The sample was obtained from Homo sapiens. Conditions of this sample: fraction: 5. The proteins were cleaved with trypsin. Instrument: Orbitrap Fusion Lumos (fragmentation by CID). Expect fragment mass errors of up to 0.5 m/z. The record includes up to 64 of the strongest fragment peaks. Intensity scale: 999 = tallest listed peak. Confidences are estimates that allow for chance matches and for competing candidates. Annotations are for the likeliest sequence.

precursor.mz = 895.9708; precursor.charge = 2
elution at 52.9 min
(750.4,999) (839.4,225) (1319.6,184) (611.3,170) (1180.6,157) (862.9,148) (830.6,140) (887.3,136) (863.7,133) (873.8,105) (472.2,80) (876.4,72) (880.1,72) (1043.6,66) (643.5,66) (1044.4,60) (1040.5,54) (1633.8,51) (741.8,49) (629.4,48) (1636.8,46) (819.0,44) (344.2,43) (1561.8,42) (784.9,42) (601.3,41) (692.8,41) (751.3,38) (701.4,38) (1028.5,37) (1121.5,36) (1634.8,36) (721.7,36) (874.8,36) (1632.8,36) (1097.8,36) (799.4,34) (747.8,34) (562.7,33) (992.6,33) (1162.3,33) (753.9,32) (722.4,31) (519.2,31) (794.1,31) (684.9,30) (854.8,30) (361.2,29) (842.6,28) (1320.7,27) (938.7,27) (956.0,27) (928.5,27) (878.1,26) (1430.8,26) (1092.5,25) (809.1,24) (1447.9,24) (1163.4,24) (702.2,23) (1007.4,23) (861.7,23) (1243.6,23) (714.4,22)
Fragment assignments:
* 344.2 = b1
* 472.2 = b2
* 750.4 = b9 2+
* 799.4 = b5
* 830.6 = b10 2+
* 887.3 = precursor-H2O 2+
* 928.5 = b6
* 992.6 = y6
* 1121.5 = y7
* 1319.6 = y9
* 1320.7 = y9 isotope
* 1430.8 = y10-NH3
* 1447.9 = y10
Peptide call: [+229.1629]-NQPTEEK[+229.1629]VDC[+57.0215]I (prob. 0.99)
Modified residues: a TMT 6/10/11-plex tag on the N-terminus, a TMT 6/10/11-plex tag on K7 and carbamidomethylation on C10
Precursor error: -0.9 ppm
Protein: N(4)-(beta-N-acetylglucosaminyl)-L-asparaginase (AGA, P20933)
Position in protein: 336-346
Observed mass: 1789.927 Da
Order not fixed by the main ion series: P3-T4, K7-D9